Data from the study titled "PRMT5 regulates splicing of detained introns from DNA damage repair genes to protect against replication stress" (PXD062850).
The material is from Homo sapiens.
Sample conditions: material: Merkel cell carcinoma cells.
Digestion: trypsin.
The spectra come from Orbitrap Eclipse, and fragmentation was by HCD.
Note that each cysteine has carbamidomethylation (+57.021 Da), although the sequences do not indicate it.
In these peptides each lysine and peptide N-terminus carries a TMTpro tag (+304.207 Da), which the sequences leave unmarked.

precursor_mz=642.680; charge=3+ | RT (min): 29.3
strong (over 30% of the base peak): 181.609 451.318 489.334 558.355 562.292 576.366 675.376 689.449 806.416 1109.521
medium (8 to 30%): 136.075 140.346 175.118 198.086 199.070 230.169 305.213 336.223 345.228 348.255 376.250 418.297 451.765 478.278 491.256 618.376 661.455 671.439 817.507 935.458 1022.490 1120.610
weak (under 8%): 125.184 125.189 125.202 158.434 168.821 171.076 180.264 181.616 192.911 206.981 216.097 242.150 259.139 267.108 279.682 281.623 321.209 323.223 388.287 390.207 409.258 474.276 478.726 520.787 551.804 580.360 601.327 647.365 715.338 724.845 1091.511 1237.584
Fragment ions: 175.118: y_1 +R; 390.207: y_3 +NT; 491.256: y_4 +T; 562.292: y_5 +A; 675.376: y_6 +I; 806.416: y_7 +M; 935.458: y_8 +E; 1022.490: y_9 +S; 1109.521: y_10 +S; 1237.584: y_11 +Q; 376.250: b_1 +A; 489.334: b_2 +I; 576.366: b_3 +S; 689.449: b_4 +I; 817.507: b_5 +Q; 1120.610: b_8 +SSE; 259.139: y_2-17; 1091.511: y_10-18; 558.355: b_3-18; 671.439: b_4-18; 348.255: a_1; 661.455: a_4; 198.086: QS-18 internal; 216.097: QS internal; 242.150: IQ internal; 305.213: intact tag
Best match: AISIQSSEMIATNTR
Assignment confidence: 0.99
Mods: only the fixed ones; Intensity explained: 64%; Cleavages seen: 13 of 14; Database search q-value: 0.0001; Neutral mass: 1925.018 Da